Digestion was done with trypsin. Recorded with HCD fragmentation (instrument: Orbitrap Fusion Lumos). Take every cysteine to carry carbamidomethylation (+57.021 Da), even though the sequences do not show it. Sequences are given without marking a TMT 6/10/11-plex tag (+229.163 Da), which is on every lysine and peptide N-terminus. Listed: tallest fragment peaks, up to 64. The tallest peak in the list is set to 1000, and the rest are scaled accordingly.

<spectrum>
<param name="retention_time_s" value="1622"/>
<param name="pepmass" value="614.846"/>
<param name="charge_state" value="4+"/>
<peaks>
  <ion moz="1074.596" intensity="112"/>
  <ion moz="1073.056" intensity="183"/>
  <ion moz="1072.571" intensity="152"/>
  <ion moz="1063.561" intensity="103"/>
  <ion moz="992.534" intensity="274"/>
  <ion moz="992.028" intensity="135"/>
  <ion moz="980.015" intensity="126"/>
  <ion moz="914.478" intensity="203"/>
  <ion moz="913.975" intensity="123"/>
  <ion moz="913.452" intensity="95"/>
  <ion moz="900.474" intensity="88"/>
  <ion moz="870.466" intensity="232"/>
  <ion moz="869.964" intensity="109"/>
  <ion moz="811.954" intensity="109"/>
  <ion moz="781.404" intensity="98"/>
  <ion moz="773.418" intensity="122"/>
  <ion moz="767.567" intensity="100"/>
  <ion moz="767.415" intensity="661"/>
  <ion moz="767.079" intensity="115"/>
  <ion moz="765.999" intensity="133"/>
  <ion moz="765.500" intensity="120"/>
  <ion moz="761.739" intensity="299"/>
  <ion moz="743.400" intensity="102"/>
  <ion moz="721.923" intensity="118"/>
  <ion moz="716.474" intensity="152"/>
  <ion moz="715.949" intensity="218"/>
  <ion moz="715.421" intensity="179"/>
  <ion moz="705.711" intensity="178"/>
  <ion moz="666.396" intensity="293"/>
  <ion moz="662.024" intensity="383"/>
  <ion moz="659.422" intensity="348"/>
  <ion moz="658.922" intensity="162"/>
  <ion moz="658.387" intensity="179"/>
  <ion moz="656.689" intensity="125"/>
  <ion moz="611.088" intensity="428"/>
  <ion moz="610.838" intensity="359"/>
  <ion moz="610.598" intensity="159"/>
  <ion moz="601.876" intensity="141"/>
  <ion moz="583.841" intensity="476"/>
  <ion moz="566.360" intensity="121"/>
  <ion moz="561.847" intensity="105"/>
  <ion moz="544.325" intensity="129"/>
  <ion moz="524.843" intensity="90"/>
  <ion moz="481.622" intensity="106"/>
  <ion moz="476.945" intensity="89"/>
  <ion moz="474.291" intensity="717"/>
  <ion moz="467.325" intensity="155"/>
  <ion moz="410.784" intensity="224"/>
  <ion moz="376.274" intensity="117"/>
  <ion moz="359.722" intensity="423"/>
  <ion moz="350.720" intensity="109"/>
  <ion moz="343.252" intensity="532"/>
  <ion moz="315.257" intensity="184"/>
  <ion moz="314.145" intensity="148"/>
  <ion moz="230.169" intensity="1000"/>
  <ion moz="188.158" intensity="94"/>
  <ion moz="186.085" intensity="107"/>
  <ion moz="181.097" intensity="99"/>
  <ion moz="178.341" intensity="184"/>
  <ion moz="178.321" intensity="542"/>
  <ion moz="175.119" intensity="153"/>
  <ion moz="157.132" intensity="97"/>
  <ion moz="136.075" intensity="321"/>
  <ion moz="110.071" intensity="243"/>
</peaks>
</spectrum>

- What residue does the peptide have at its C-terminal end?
  Arginine, symbol R.

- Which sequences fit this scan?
  LMPSNQQHKTDEKGR
Assignment confidence: near certain, 99%

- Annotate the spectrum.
  110.071 (immonium H) | 175.119 (y1) | 230.169 (whole tag) | 315.257 (a1) | 343.252 (b1) | 350.720 (y4-H2O^2) | 359.722 (y4^2) | 474.291 (b2) | 476.945 (y8^3) | 544.325 (int EKG) | 869.964 (b11^2) | 900.474 (b6) | 992.028 (y13^2) | 992.534 (y13^2 M+1)

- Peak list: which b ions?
  b1, b2, b6 and b11.

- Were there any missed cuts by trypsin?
  The missed-cleavage count is 2, with no cut after K9 and K13.

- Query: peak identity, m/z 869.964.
  The identity of the m/z 869.964 peak is b11^2: the first 11 residues (LMPSNQQHKTD), charge 2+.